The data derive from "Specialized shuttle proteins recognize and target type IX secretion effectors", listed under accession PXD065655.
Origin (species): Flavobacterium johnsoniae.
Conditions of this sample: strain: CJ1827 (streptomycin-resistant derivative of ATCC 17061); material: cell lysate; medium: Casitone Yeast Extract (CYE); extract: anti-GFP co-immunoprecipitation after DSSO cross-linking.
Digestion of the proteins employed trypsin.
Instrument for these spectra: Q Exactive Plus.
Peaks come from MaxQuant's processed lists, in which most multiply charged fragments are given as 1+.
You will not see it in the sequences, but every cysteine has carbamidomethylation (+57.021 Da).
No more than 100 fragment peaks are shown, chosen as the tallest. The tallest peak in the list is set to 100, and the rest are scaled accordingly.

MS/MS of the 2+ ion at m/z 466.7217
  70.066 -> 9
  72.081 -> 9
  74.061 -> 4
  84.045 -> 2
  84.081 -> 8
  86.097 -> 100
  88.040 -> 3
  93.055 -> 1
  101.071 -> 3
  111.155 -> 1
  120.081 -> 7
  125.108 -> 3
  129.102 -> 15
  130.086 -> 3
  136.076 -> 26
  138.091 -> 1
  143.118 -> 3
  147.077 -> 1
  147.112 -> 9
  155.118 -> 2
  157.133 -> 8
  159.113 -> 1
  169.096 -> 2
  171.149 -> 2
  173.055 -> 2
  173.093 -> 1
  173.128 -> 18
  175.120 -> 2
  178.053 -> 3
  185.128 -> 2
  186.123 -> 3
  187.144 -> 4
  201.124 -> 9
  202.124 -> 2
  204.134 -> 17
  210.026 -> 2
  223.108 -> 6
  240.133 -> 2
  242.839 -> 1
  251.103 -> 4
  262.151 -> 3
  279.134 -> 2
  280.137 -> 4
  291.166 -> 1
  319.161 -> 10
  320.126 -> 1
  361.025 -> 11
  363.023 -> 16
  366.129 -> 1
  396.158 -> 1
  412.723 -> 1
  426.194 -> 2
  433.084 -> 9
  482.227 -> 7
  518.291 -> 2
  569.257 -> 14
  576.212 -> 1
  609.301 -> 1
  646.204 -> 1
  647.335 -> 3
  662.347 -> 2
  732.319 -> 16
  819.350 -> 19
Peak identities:
imm. K-NH3: 84.081
imm. L/I: 86.097
imm. D: 88.040
y1-H2O: 129.102
y1-NH3: 130.086
imm. Y: 136.076
y1: 147.112
int DG: 173.055
a2: 173.128
y2-H2O: 186.123
b2: 201.124
y2: 204.134
int SY-CO: 223.108
int SY: 251.103
y3: 319.161
int SYD: 366.129
y4: 482.227
y5: 569.257
y6: 732.319
y7: 819.350
Candidates, best first:
1) LSYSYDGK (almost certain)
PTMs: none
Error: +0.1 ppm
Share of listed intensity explained: 68%
Bonds covered: 7 of 7
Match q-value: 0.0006